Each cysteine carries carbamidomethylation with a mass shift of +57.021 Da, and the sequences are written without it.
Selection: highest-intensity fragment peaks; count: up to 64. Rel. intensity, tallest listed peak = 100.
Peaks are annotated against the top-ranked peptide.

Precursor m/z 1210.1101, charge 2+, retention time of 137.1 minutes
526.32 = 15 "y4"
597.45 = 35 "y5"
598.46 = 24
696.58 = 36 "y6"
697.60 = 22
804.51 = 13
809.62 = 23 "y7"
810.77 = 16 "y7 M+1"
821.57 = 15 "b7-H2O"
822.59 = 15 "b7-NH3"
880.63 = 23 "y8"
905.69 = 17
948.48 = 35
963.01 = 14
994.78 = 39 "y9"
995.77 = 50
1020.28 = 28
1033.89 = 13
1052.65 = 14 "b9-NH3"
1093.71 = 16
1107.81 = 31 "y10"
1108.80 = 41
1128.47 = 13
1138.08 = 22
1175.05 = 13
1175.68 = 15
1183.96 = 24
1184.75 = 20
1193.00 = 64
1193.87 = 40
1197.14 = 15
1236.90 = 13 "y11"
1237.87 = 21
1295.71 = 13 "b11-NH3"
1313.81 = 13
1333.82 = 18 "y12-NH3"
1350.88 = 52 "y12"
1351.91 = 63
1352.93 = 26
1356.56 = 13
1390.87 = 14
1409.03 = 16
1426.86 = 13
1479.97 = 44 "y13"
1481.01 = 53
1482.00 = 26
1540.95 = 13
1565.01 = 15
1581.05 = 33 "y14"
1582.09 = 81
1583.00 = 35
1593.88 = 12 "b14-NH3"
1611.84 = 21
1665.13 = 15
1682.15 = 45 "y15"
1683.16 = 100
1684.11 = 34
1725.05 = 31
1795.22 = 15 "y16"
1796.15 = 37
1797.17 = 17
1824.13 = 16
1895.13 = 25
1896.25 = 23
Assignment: FSFNELTTENEINAIVAEIHK
Posterior probability: 99%
Mods: none | Chemical formula: C108H167N27O36 | Bond coverage: 13 of 20 | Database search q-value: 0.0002 | Neutral mass: 2418.206 Da

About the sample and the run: Origin (species): Staphylococcus aureus subsp. aureus str. Newman. Conditions of this sample: strain: Newman; material: cells; medium: chemically defined medium without methionine; treatment: methionine addition after methionine deprivation; dose: 10 mM methionine; time: 60 min after methionine addition; method: Orbitrap Elite, label-free. Cleaved with trypsin. Fragmentation: CID. Low-resolution MS/MS; allow 0.5 m/z on fragment masses.